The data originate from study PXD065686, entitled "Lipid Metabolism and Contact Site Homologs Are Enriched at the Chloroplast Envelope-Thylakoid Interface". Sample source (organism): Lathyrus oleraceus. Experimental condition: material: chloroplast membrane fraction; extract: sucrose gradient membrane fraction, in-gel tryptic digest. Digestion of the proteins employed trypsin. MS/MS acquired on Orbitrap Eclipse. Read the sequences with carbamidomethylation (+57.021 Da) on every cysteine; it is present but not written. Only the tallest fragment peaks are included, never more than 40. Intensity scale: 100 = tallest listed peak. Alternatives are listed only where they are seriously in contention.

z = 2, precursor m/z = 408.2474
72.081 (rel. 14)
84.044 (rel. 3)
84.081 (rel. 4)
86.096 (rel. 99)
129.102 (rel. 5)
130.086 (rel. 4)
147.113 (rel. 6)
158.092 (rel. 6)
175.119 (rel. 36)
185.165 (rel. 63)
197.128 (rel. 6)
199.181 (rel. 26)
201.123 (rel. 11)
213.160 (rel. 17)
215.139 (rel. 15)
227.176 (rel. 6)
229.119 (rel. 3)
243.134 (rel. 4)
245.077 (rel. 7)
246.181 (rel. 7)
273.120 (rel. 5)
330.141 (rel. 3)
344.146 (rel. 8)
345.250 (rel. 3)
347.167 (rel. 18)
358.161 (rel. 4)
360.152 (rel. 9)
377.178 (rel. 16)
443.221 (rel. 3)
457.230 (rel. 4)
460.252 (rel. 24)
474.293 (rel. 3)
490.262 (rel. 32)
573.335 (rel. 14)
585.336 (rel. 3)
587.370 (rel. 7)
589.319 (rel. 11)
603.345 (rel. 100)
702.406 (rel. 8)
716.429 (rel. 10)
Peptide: LLDEVVK
Conf.: good, 90%
Competing matches: none in contention
Molecular formula: C37H66N8O12; Calculated monoisotopic mass: 814.4800 Da; Precursor error: +0.3 ppm; Intensity explained: 35%; Neutral mass: 814.480 Da; Order not fixed by the main ion series: none
Assignments:
147.11  y1
246.18  y2
345.25  y3
474.29  y4
589.32  y5
702.41  y6
227.18  b2
129.10  y1-18
130.09  y1-17
199.18  a2
344.15  int. DEV
358.16  int. LDE
457.23  int. LDEV
72.08  imm. V
84.04  imm. E-18
84.08  imm. K-17
86.10  imm. L/I